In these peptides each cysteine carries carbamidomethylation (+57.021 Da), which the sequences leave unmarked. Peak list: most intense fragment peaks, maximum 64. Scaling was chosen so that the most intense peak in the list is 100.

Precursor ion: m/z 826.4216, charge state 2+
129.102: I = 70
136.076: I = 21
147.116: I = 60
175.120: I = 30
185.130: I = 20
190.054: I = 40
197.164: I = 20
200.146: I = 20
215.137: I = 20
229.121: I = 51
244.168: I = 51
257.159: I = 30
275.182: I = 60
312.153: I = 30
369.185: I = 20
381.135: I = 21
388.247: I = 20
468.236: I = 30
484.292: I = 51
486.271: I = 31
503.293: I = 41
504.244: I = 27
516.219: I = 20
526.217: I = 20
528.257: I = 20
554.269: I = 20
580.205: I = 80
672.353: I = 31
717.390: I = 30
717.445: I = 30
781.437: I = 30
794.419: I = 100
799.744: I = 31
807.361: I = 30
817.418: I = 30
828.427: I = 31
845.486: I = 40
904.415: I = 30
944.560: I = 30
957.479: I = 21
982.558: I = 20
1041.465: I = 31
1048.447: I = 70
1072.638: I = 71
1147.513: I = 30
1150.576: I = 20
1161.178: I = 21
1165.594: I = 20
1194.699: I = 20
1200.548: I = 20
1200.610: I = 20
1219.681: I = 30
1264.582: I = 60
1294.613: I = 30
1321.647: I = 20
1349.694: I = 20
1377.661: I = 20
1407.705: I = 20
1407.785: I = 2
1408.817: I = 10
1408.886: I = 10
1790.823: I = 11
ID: (+42.01)-M(+15.99)DQFKVQTIDLQK, 99%
Modified residues: acetylation on the N-terminus and oxidation on M1
Chemical formula: C72H118N18O24S
Theoretical neutral mass: 1650.8287 Da
Matched intensity: 34%
Bonds covered: 7 of 12
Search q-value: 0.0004
Stretches of unproven order: D2-Q3, Q7-D10, Q12-K13
Labelled peaks:
129.102: I = 70 [y1-H2O]
136.076: I = 21 [?]
147.116: I = 60 [?]
175.120: I = 30 [?]
185.130: I = 20 [?]
190.054: I = 40 [b1]
197.164: I = 20 [?]
200.146: I = 20 [?]
215.137: I = 20 [?]
229.121: I = 51 [?]
244.168: I = 51 [?]
257.159: I = 30 [y2-H2O]
275.182: I = 60 [?]
312.153: I = 30 [?]
369.185: I = 20 [?]
381.135: I = 21 [?]
388.247: I = 20 [?]
468.236: I = 30 [?]
484.292: I = 51 [?]
486.271: I = 31 [?]
503.293: I = 41 [internal QFKV]
504.244: I = 27 [?]
516.219: I = 20 [?]
526.217: I = 20 [?]
528.257: I = 20 [?]
554.269: I = 20 [?]
580.205: I = 80 [b4]
672.353: I = 31 [?]
717.390: I = 30 [?]
717.445: I = 30 [?]
781.437: I = 30 [?]
794.419: I = 100 [prec-CH4SO 2+]
799.744: I = 31 [?]
807.361: I = 30 [b6]
817.418: I = 30 [prec-H2O 2+]
828.427: I = 31 [?]
845.486: I = 40 [y7]
904.415: I = 30 [?]
944.560: I = 30 [y8]
957.479: I = 21 [?]
982.558: I = 20 [?]
1041.465: I = 31 [?]
1048.447: I = 70 [?]
1072.638: I = 71 [y9]
1147.513: I = 30 [?]
1150.576: I = 20 [?]
1161.178: I = 21 [?]
1165.594: I = 20 [?]
1194.699: I = 20 [?]
1200.548: I = 20 [?]
1200.610: I = 20 [?]
1219.681: I = 30 [y10]
1264.582: I = 60 [b10]
1294.613: I = 30 [?]
1321.647: I = 20 [?]
1349.694: I = 20 [?]
1377.661: I = 20 [b11]
1407.705: I = 20 [?]
1407.785: I = 2 [?]
1408.817: I = 10 [?]
1408.886: I = 10 [?]
1790.823: I = 11 [?]

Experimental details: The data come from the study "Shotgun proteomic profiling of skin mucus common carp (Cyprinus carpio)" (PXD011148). Sample origin: Cyprinus carpio. Mucus solubilized in urea/thiourea/CHAPS lysis buffer, sonicated; 1D SDS-PAGE, silver staining, in-gel trypsin digestion; nano-LC on a 25 cm PepMap C18 column, TripleTOF 5600+ with IDA library runs and SWATH quantification. Sample conditions: material: skin mucus; treatment: Ichthyophthirius multifiliis exposure by cohabitation; time: 9 days post-exposure; group: exposed 9 days. Enzyme: trypsin. The instrument used was TripleTOF 5600.